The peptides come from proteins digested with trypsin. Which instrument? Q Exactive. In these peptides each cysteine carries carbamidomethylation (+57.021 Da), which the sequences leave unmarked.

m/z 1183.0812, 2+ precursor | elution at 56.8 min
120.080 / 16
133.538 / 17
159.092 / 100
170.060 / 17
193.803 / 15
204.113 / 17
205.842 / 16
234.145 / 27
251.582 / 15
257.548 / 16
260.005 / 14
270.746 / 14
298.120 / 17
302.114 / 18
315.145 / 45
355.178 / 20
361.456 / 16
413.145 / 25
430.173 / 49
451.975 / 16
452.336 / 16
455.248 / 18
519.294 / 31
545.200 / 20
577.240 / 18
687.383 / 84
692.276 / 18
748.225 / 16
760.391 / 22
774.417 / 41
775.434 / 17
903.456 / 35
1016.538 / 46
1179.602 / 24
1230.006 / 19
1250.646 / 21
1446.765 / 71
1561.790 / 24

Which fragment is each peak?
* 234.145 = y2 +SK
* 519.294 = y4 +WV
* 687.383 = y6 +PA
* 774.417 = y7 +S
* 903.456 = y8 +E
* 1016.538 = y9 +I
* 1179.602 = y10 +Y
* 1250.646 = y11 +A
* 1446.765 = y13 +PV
* 577.240 = b4
* 302.114 = internal DW
* 315.145 = internal WQ
* 355.178 = internal PAW
* 430.173 = internal DWQ
* 545.200 = internal DWQD
* 120.080 = F immonium
* 159.092 = W immonium

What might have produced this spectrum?
#1 FDWQDLNPVAYIESPAWVSK	secure, 99%

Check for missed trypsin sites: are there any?
No, none.

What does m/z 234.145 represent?
The identity of the m/z 234.145 peak is y2: the last 2 residues (SK), charge 1+.